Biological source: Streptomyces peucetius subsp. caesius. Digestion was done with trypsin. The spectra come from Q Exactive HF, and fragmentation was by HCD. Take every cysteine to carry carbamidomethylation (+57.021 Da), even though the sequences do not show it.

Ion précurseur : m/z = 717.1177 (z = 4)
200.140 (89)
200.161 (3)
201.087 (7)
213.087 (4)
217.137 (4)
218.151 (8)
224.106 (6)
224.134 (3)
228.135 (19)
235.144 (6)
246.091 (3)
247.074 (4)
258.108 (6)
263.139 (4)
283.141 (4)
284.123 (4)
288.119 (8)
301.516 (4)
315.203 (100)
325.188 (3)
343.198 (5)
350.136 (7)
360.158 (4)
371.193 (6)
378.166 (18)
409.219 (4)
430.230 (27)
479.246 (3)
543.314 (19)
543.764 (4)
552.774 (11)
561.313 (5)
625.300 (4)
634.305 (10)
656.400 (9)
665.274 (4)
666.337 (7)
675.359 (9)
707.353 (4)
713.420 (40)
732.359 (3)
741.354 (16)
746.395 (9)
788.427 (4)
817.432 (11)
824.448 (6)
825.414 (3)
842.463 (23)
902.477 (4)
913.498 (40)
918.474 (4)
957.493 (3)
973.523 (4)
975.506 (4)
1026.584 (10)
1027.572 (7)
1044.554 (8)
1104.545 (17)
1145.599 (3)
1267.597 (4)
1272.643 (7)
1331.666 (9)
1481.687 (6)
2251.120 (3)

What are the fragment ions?
a2+ at 200.140, internal AE at 201.087, internal DP at 213.087, y2+ at 218.151, b2+ at 228.135, internal YV-CO at 235.144, internal DM at 247.074, internal AEG at 258.108, internal YV at 263.139, internal DPA at 284.123, internal TGE at 288.119, y3+ at 315.203, b3+ at 325.188, internal GEY at 350.136, internal DMI at 360.158, internal IAEG at 371.193, internal YVD at 378.166, y4+ at 430.230, y5+ at 543.314, internal PVGHGL at 561.313, y6+ at 656.400, b14++ at 666.337, b7+ at 675.359, y7+ at 713.420, y8-H2O+ at 824.448, y8+ at 842.463, b9+ at 902.477, y9+ at 913.498, b10+ at 973.523, y10+ at 1026.584, b11+ at 1044.554, b12+ at 1145.599, y12+ at 1272.643, b14+ at 1331.666

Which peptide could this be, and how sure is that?
NLPVGHGLNAATGEYVDMIAEGIIDPAK, 0.99

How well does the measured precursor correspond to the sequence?
The theoretical value, m/z 717.1167, yields a relative error of +1.3 ppm.

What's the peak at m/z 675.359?
The ion b7+ accounts for m/z 675.359: the first 7 residues (NLPVGHG), charge 1+.